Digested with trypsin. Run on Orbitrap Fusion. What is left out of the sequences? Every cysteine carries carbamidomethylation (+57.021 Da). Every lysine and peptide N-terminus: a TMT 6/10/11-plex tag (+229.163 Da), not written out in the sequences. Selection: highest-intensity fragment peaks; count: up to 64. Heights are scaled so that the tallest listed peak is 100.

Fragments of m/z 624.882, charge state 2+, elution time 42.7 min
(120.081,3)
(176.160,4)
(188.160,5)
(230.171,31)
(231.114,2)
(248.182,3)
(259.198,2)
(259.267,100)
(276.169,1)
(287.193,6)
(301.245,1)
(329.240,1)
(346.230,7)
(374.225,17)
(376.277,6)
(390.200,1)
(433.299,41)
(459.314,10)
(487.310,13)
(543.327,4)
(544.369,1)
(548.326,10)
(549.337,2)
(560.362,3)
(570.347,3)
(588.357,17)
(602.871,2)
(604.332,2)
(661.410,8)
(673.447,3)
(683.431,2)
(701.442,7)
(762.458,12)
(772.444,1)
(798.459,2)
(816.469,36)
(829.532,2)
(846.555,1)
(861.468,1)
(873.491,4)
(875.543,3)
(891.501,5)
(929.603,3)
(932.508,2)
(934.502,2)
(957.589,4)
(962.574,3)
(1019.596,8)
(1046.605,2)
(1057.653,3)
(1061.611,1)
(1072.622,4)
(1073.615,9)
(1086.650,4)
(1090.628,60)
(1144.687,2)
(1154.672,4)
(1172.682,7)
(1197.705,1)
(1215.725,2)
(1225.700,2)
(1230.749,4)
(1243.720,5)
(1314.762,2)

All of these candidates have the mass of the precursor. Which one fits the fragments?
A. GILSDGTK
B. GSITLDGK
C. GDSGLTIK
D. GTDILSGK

B (GSITLDGK). Ion types: b and y; matched: 5 for A, 14 for B, 4 for C and 6 for D.

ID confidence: 0.99
Interpreted peaks:
230.17: whole tag
259.20: a1
287.19: b1
346.23: a2
374.23: b2
376.28: y1
433.30: y2
459.31: a3
487.31: b3
548.33: y3
560.36: a4
570.35: b4-18
588.36: b4
661.41: y4
673.45: a5
683.43: b5-18
701.44: b5
762.46: y5
798.46: b6-18
816.47: b6
873.49: b7
875.54: y6
962.57: y7